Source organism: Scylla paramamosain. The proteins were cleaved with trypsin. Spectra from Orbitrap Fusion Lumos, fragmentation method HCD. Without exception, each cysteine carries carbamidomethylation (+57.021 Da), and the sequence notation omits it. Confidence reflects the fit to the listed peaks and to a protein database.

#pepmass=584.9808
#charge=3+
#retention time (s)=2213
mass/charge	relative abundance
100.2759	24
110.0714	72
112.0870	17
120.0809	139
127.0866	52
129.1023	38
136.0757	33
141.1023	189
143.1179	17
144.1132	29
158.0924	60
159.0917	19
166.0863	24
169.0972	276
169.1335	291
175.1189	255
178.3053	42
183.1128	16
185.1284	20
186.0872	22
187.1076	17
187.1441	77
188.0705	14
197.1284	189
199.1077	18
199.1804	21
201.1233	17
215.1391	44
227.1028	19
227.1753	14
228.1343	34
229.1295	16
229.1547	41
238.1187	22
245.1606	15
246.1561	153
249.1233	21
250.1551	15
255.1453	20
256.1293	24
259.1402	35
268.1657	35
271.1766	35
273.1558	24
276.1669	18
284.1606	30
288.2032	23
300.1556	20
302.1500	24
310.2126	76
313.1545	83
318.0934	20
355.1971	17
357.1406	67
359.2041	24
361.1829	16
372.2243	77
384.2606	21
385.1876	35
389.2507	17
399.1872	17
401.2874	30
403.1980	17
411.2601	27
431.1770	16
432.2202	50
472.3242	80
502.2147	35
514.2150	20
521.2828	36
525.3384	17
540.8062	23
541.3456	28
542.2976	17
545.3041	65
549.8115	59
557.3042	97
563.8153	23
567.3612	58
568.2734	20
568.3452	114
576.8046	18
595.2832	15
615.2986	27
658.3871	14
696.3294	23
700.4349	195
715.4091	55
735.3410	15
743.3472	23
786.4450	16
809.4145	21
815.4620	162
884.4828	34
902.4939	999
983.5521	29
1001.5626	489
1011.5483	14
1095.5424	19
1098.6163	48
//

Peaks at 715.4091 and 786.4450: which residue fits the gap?
A difference of 71.0359 is observed; it matches alanine (A), residue mass 71.0371.

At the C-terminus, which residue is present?
R = arginine.

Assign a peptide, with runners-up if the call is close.
TIDTHAGLASAGLLADAR
ID confidence: 99%

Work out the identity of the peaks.
175.1189 -> y1 | 246.1561 -> y2 | 361.1829 -> y3 | 432.2202 -> y4 | 545.3041 -> y5 | 273.1558 -> y5^2 | 658.3871 -> y6 | 715.4091 -> y7 | 786.4450 -> y8 | 215.1391 -> b2 | 568.2734 -> b5 | 696.3294 -> b7 | 809.4145 -> b8 | 1095.5424 -> b12 | 158.0924 -> y1-NH3 | 229.1295 -> y2-NH3 | 197.1284 -> b2-H2O | 187.1441 -> a2 | 110.0714 -> imm. H | 112.0870 -> imm. R-NH3

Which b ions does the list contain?
b2, b5, b7, b8 and b12.

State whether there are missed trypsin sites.
No.

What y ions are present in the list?
y1, y2, y3, y4, y5, y6, y7 and y8.